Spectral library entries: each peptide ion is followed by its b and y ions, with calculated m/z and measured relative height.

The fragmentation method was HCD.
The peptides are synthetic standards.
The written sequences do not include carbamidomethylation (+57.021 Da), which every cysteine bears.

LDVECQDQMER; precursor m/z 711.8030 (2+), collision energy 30
175.12: 190 <y(1)>
229.12: 549 <b(2)>
304.16: 140 <y(2)>
328.19: 200 <b(3)>
435.20: 130 <y(3)>
457.23: 60 <b(4)>
483.69: 190 <y(7)²⁺>
563.26: 220 <y(4)>
597.75: 50 <y(9)²⁺>
678.29: 380 <y(5)>
806.35: 350 <y(6)>
966.38: 999 <y(7)>
1095.42: 699 <y(8)>
1194.49: 210 <y(9)>
1309.51: 160 <y(10)>

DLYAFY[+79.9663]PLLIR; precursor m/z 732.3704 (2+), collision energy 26
175.12: 130 <y(1)>
229.12: 410 <b(2)>
288.20: 110 <y(2)>
392.18: 470 <b(3)>
463.22: 130 <b(4)>
501.26: 699 <y(7)²⁺>
536.78: 400 <y(8)²⁺>
610.29: 110 <b(5)>
611.42: 649 <y(5)>
618.31: 589 <y(9)²⁺>
854.45: 549 <y(6)>
1001.52: 759 <y(7)>
1072.56: 999 <y(8)>
1235.62: 170 <y(9)>

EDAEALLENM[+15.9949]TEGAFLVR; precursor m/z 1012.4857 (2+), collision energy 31
175.12: 420 <y(1)>
245.08: 180 <b(2)>
274.19: 280 <y(2)>
316.11: 480 <b(3)>
387.27: 370 <y(3)>
445.16: 260 <b(4)>
516.19: 619 <b(5)>
534.34: 370 <y(4)>
605.38: 130 <y(5)>
629.28: 619 <b(6)>
662.40: 659 <y(6)>
698.35: 60 <y(12)²⁺>
742.36: 210 <b(7)>
754.89: 40 <y(13)²⁺>
791.44: 360 <y(7)>
871.40: 80 <b(8)>
892.49: 519 <y(8)>
985.45: 20 <b(9)>
1039.52: 250 <y(9)>
1132.48: 20 <b(10)>
1153.57: 749 <y(10)>
1282.61: 999 <y(11)>
1395.69: 759 <y(12)>
1508.78: 220 <y(13)>
1579.81: 100 <y(14)>

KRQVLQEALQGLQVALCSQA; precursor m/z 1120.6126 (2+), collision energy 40
218.11: 579 <y(2)>
285.20: 307 <b(2)>
305.15: 443 <y(3)>
413.26: 352 <b(3)>
465.18: 329 <y(4)>
512.33: 477 <b(4)>
597.85: 375 <b(10)²⁺>
625.41: 647 <b(5)>
626.36: 818 <b(11)²⁺>
682.90: 636 <b(12)²⁺>
746.93: 613 <b(13)²⁺>
753.47: 749 <b(6)>
796.47: 193 <b(14)²⁺>
831.99: 204 <b(15)²⁺>
882.52: 999 <b(7)>
953.55: 885 <b(8)>
1066.64: 863 <b(9)>
1194.70: 681 <b(10)>
1251.72: 397 <b(11)>
1364.80: 272 <b(12)>

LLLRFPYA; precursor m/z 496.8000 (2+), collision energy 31
227.18: 170 <b(2)>
253.12: 20 <y(2)>
322.22: 60 <b(5)²⁺>
350.17: 90 <y(3)>
370.74: 70 <b(6)²⁺>
496.36: 120 <b(4)>
497.24: 50 <y(4)>
643.43: 300 <b(5)>
653.34: 120 <y(5)>
766.42: 999 <y(6)>
879.51: 330 <y(7)>
903.55: 80 <b(7)>

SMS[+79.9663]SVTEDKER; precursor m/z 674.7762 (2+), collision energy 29
175.12: 140 <y(1)>
219.08: 130 <b(2)>
304.16: 60 <y(2)>
386.08: 80 <b(3)>
389.19: 50 <y(6)²⁺>
432.26: 230 <y(3)>
438.72: 30 <y(7)²⁺>
473.11: 30 <b(4)>
482.24: 160 <y(8)²⁺>
547.28: 180 <y(4)>
565.74: 190 <y(9)²⁺>
676.33: 210 <y(5)>
777.37: 999 <y(6)>
876.44: 250 <y(7)>
963.47: 430 <y(8)>
1130.47: 110 <y(9)>